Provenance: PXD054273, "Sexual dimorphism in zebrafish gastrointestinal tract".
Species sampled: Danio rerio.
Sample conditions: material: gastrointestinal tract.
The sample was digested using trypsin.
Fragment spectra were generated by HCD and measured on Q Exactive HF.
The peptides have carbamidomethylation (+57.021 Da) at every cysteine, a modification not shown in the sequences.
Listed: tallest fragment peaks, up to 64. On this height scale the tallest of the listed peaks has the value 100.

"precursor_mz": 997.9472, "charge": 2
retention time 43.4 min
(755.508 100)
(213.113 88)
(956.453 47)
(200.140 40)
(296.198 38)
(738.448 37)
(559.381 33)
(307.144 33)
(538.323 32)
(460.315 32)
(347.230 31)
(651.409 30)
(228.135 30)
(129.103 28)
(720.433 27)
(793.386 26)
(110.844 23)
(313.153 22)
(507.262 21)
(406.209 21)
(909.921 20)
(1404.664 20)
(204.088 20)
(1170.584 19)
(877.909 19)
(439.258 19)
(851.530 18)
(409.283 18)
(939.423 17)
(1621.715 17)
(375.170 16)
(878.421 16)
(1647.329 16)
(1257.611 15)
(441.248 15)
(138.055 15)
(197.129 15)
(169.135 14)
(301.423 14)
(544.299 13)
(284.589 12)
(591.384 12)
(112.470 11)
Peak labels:
y2 307.144
y3 406.209
y4 507.262
y7 793.386
y8 956.453
y10 1170.584
y11 1257.611
y12 1404.664
b2 228.135
b3 375.170
y1-18 129.103
y8-17 939.423
a2 200.140
Possible sequences:
* NIM(ox)SEM(ox)STIYNTATVCK [99%]
Modified residues: oxidation on M3 and oxidation on M6 | Calculated monoisotopic mass: 1993.8795 Da | Mass error: +0.2 ppm | Intensity explained: 30% | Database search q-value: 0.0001 | Source protein: Angiotensin-converting enzyme (ace2, E7F9E5) | Position in protein: 117-133 | Order not fixed by the main ion series: N1-I2, S4-E5, T8-I9, N11-A13, C16-K17